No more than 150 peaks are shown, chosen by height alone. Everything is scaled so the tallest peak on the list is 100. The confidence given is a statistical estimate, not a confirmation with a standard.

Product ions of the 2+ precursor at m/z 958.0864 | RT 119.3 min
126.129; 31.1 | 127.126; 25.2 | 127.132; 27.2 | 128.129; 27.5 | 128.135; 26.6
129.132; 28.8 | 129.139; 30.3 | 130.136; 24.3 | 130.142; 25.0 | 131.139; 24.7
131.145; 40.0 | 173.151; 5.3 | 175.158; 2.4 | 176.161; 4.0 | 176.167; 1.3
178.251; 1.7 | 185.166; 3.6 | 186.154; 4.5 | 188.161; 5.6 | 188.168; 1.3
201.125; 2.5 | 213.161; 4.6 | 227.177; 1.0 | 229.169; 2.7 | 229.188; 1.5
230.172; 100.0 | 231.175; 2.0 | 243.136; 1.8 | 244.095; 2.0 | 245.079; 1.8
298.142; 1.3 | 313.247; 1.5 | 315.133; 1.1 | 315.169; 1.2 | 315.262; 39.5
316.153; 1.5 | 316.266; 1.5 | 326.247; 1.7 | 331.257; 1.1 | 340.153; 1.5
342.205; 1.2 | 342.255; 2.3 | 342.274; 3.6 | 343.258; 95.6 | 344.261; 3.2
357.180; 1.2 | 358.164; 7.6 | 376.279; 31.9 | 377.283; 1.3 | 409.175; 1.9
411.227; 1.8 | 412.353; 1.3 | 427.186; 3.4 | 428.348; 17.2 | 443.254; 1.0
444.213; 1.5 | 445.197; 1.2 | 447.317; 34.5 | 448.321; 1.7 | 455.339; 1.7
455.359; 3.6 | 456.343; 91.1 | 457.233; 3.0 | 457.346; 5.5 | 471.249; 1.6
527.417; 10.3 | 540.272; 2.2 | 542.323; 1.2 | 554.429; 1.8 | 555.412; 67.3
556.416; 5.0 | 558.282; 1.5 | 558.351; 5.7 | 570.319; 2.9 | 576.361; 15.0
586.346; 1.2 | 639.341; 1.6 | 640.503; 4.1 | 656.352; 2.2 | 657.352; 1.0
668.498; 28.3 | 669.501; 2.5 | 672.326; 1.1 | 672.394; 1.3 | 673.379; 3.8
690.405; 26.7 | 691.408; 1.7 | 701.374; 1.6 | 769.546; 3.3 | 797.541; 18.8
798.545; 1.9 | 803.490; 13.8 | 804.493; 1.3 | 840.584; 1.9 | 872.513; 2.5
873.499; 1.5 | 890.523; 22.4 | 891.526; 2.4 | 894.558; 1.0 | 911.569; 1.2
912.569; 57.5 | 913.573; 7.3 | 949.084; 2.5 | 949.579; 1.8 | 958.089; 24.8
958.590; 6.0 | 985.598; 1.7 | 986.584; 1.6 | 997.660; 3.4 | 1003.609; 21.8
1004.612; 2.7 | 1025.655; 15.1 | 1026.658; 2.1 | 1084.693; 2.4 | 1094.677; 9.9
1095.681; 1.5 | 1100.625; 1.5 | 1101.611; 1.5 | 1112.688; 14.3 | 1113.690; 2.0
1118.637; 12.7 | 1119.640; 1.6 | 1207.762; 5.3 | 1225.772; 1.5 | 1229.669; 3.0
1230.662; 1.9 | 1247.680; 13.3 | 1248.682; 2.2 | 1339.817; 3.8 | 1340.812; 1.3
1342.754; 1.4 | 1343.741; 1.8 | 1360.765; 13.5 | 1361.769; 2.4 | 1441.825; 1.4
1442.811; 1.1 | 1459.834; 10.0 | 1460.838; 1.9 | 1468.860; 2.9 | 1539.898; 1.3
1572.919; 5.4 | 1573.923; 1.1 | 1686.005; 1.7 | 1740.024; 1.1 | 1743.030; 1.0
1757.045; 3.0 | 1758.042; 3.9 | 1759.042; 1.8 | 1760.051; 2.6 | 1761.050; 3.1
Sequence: [TMT6plex]-LIVLEDLSLNEAK[TMT6plex] [secure, 99%]
Molecular formula: C81[13C]8H153N17[15N]2O26; Monoisotopic mass: 1914.1443 Da; Mass error: +7.3 ppm; Matched intensity: 93%; Protein: Large ribosomal subunit protein uL4 (rplD, B8G1W7); Neutral mass: 1914.158 Da; Residues the ladder does not order: none
Assigned peaks: y1 376.279 | y2 447.317 | y3 576.361 | y4 690.405 | y5 803.490 | y6 890.523 | y7 1003.609 | y8 1118.637 | y9 1247.680 | y10 1360.765 | y11 1459.834 | y12 1572.919 | b1 343.258 | b2 456.343 | b3 555.412 | b4 668.498 | b5 797.541 | b6 912.569 | b7 1025.655 | b8 1112.688 | b9 1225.772 | b10 1339.817 | b11 1468.860 | b12 1539.898 | y3-18 558.351 | y4-18 672.394 | y4-17 673.379 | y6-18 872.513 | y6-17 873.499 | y7-18 985.598 | y7-17 986.584 | y8-18 1100.625 | y8-17 1101.611 | y9-18 1229.669 | y10-18 1342.754 | y10-17 1343.741 | y11-18 1441.825 | b6-18 894.558 | b8-18 1094.677 | b9-18 1207.762 | a1 315.262 | a2 428.348 | a3 527.417 | a4 640.503 | a5 769.546 | a7 997.660 | a8 1084.693 | prec-18^2 949.084 | prec^2 958.089 | IV-28 internal 185.166 | LS internal 201.125 | IV internal 213.161 | LE internal 243.136 | NE internal 244.095 | ED internal 245.079 | DLS-18 internal 298.142 | NEA internal 315.133 | SLN internal 315.169 | DLS internal 316.153 | IVL internal 326.247 | LED-18 internal 340.153 | VLE internal 342.205 | LNE internal 357.180 | LED internal 358.164 | SLNE internal 444.213 | EDLS internal 445.197 | VLED internal 457.233 | LEDL internal 471.249 | whole tag 230.172 | reporter ion 126.129 | reporter ion 127.126 | reporter ion 127.132 | reporter ion 128.129 | reporter ion 128.135 | reporter ion 129.132 | reporter ion 129.139 | reporter ion 130.136 | reporter ion 130.142 | reporter ion 131.139 | reporter ion 131.145 | whole tag M+1 231.175 | a1 M+1 316.266 | b1 M+1 344.261 | y1 M+1 377.283 | y2 M+1 448.321 | b2 M+1 457.346 | b3 M+1 556.416 | b4 M+1 669.501 | y4 M+1 691.408 | b5 M+1 798.545 | y5 M+1 804.493 | y6 M+1 891.526 | b6 M+1 913.573 | prec-18^2 M+1 949.579 | prec^2 M+1 958.590 | y7 M+1 1004.612 | b7 M+1 1026.658 | b8-18 M+1 1095.681 | b8 M+1 1113.690 | y8 M+1 1119.640 | y9-18 M+1 1230.662 | y9 M+1 1248.682 | b10 M+1 1340.812 | y10 M+1 1361.769 | y11 M+1 1460.838 | y12 M+1 1573.923

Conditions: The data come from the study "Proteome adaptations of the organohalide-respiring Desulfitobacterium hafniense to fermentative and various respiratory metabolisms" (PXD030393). Sampled organism(s): Desulfitobacterium hafniense DCB-2. Experimental condition: strain: DCB-2; material: cells; extract: OFF-Gel peptide fraction; fraction: 01. Protease: trypsin. Acquired on Orbitrap Fusion Lumos with HCD.